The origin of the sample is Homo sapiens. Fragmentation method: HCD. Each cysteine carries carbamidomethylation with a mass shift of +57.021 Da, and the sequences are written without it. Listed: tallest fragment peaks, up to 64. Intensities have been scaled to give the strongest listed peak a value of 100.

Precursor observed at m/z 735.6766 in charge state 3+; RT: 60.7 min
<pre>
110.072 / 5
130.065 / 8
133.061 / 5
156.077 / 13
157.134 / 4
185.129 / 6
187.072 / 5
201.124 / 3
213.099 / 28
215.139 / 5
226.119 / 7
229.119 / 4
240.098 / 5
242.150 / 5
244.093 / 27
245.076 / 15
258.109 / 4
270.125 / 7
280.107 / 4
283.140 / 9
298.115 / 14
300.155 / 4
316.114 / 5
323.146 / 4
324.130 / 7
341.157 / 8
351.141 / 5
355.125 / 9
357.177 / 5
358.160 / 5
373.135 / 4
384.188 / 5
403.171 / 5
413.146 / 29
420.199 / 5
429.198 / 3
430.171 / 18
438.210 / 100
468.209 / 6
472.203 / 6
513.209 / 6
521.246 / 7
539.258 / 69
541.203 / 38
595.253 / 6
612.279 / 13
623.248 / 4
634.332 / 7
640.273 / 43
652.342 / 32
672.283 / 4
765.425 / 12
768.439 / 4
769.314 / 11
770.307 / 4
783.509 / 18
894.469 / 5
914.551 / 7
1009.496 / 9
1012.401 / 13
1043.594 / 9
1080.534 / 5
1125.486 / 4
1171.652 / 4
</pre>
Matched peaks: y_4 at 438.210, y_5 at 539.258, b_5 at 640.273, b_4 at 541.203, y_6 at 652.342, b_3 at 413.146, y_2 at 213.099, DQ internal at 244.093, WDQ internal at 430.171, DE internal at 245.076, b_2 at 298.115, y_1 at 156.077, a_5 at 612.279, b_8 at 1012.401, y_7 at 765.425, b_6 at 769.314, EQD-H2O internal at 355.125, y_9 at 1009.496, PQG internal at 283.140, y_3 at 341.157, y_6-H2O at 634.332, PQ internal at 226.119, a_2 at 270.125, y_3-NH3 at 324.130, y_5-H2O at 521.246, a_4 at 513.209, LA internal at 185.129, DQVE internal at 472.203, y_10 at 1080.534, TPQG internal at 384.188, y_4-H2O at 420.199, DEL internal at 358.160, QVE internal at 357.177, ADE internal at 316.114, immonium H at 110.072, AD internal at 187.072, IT internal at 215.139, EQ-H2O internal at 240.098, y_8 at 894.469, EQD internal at 373.135, VE internal at 229.119, EQ internal at 258.109, LA-CO internal at 157.134, DLA internal at 300.155, b_9 at 1125.486, y_3-H2O at 323.146, b_5-NH3 at 623.248, b_2-H2O at 280.107, VE-CO internal at 201.124, LADE internal at 429.198
Top candidate: [Gln->pyro-Glu]-QWDQVEQDLADELITPQGH, firm
Mods: cyclisation to pyroglutamate on the N-terminus
Elemental formula: C96H141N25O35
Theoretical neutral mass: 2204.0022 Da
Bonds covered: 16 of 18
Source protein: N-acetylglucosamine-1-phosphotransferase subunit gamma (GNPTG, Q9UJJ9)
Position in protein: 187-205
Protein's organism: Homo sapiens
Observed mass: 2204.008 Da
Order not fixed by the main ion series: Q1-W2, Q7-D8